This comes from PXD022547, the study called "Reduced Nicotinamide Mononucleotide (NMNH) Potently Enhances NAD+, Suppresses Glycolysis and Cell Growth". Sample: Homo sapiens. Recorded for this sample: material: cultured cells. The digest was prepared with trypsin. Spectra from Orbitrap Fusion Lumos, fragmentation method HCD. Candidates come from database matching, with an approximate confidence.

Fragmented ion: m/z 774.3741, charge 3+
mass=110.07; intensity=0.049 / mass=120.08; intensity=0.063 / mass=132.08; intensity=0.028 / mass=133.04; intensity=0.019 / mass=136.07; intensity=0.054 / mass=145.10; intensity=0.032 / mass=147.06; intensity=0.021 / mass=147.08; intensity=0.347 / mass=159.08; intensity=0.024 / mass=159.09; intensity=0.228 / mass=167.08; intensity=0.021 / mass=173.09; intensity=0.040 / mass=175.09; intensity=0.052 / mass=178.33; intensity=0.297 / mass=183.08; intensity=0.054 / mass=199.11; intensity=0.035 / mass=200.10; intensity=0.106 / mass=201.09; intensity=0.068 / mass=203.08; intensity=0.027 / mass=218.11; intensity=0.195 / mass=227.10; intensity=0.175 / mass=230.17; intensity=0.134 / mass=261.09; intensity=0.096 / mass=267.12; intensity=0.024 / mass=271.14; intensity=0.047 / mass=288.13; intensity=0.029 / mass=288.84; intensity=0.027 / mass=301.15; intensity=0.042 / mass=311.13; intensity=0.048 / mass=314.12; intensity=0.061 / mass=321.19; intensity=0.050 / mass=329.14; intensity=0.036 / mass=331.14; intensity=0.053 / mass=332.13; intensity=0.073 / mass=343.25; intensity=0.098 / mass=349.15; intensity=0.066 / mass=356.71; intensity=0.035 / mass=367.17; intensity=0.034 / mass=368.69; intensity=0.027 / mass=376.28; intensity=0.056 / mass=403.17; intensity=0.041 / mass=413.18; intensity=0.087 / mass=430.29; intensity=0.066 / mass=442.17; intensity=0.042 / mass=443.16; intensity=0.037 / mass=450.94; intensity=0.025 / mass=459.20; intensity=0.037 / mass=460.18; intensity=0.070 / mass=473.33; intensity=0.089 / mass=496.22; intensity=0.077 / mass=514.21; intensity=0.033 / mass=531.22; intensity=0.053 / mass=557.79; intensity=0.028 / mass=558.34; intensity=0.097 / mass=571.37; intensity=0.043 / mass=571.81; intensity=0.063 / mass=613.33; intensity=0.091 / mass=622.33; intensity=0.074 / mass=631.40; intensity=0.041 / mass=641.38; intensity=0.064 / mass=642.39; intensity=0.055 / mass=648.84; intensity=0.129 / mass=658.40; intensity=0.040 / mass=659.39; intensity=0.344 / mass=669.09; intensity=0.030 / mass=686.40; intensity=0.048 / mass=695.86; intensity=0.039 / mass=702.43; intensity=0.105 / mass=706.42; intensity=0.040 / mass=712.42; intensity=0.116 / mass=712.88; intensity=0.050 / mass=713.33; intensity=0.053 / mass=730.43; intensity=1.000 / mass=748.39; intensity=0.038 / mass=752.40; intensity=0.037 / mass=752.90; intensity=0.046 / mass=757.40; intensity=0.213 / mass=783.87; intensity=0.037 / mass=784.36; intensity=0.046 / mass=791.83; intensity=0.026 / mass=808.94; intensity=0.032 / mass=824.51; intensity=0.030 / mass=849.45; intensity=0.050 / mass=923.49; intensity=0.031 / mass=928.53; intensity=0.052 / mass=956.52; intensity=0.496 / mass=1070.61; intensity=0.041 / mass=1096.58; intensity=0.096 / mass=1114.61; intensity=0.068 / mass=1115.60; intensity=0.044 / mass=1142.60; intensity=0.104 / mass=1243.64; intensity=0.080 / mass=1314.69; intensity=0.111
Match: [TMT6plex]-ISQTAPEWTAQAMEAQMAQ
Probability correct: 0.99
PTMs: a TMT 6/10/11-plex tag on the N-terminus
Backbone bonds with an ion: 12 of 18
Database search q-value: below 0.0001
Species: Homo sapiens
Measured neutral mass: 2320.100 Da
Order taken from the database: P6-E7, Q11-Q16
Peak identities: b5 at 730.43; b7 at 956.52; y1 at 147.08; b4 at 659.39; immonium W at 159.09; y2 at 218.11; int PE at 227.10; tag ion at 230.17; b5-H2O at 712.42; b10 at 1314.69; y2-H2O at 200.10; a5 at 702.43; b8 at 1142.60; b1 at 343.25; b3 at 558.34; int ME at 261.09; int PEW at 413.18; b9 at 1243.64; y3-NH3 at 332.13; y4-NH3 at 460.18; a8 at 1114.61; y2-NH3 at 201.09; y3 at 349.15; b2 at 430.29; b4-H2O at 641.38; y5-NH3 at 531.22; y3-H2O at 331.14; int PEWTAQ at 713.33; a7 at 928.53; int AM-CO at 175.09; int EAQ-H2O at 311.13; int AQA at 271.14; int QTA at 301.15; a4 at 631.40; int TA at 173.09; y4-H2O at 459.20; int EAQ at 329.14; int PE-CO at 199.11; int TA-CO at 145.10; int WT at 288.13; int AM at 203.08